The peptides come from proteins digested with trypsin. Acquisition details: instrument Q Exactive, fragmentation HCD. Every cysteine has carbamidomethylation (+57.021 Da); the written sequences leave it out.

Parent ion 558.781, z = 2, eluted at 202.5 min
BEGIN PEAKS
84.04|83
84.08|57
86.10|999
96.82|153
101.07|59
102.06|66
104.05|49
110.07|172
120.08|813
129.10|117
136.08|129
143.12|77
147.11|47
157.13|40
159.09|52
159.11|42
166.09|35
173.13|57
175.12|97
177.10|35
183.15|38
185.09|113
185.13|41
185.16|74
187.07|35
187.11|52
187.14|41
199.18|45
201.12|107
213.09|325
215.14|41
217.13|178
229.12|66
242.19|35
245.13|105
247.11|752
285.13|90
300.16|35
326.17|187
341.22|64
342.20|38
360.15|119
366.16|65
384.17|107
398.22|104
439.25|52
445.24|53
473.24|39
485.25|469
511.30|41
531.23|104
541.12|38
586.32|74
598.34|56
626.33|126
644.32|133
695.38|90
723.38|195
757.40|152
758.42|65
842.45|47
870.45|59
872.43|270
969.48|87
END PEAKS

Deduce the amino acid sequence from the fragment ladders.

For precursor m/z 558.781 and charge 2+: neutral mass 1115.547 Da.

y series (read from the C-terminus; start 19.018, water plus a proton):
y2 247.11: +228.09 = maybe D + L/I, or E + V, or M + P, or N + N; order not shown
y3 384.17: +137.06 = H
y4 531.23: +147.06 = F
y5 644.32: +113.09 = L/I
y6 757.40: +113.08 = L/I
y7 872.43: +115.03 = D
y8 969.48: +97.05 = P
Gap from the last y ion to MH+: 147.07 = F

b ions, from the N-terminus, starting at a proton (1.007):
b2 245.13: +244.12 = maybe F + P, or L/I + M; order not shown
b3 360.15: +115.02 = D
b4 473.24: +113.09 = L/I
b5 586.32: +113.08 = L/I
b7 870.45: +284.13 = maybe F + H; order not shown
Final b -> MH+ less water: 228.09 = maybe D + L/I, or E + V, or M + P, or N + N; order not shown

Together the steps give FPDLLFH[228.09], with each open stretch written as its mass. Read L as L or I.

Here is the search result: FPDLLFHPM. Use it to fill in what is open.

- PM: calculated 228.093, observed 228.09
The whole peptide comes to 1115.547 Da, against 1115.547 measured.

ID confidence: 99%
Ion assignments: 86.10 = L/I immonium, 120.08 = F immonium, 247.11 = y(2), 485.25 = y(8) 2+, 213.09 = internal-PD, 872.43 = y(7), 723.38 = internal-PDLLFH, 326.17 = internal-PDL, 217.13 = a(2), 110.07 = H immonium, 757.40 = y(6), 644.32 = y(5), 360.15 = b(3), 185.09 = internal-PD-CO, 201.12 = internal-DL-CO, 384.17 = y(3), 245.13 = b(2), 531.23 = y(4), 398.22 = internal-LFH, 285.13 = internal-FH, 969.48 = y(8), 586.32 = b(5), 229.12 = internal-DL, 366.16 = y(3)-H2O, 870.45 = b(7), 445.24 = a(4), 439.25 = internal-PDLL, 104.05 = M immonium, 842.45 = a(7), 511.30 = internal-LLFH, 473.24 = b(4), 342.20 = internal-DLL